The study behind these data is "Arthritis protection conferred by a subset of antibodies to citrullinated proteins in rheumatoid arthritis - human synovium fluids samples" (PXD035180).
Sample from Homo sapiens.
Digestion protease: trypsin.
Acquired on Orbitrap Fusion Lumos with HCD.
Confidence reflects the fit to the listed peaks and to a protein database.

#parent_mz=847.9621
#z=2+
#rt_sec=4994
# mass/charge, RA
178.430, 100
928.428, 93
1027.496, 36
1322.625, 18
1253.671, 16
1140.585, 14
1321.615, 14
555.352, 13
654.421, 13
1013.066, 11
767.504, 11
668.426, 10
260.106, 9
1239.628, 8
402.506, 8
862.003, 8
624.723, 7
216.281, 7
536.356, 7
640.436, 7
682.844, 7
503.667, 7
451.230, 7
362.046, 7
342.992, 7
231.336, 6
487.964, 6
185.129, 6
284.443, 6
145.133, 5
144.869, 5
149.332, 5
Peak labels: 555.35: b6; 767.50: b8; 928.43: y8; 1027.50: y9; 1140.59: y10; 1253.67: y11
Candidates, best first: {"GIISALLVPPET(fo)EEAK": "very low, 35%"}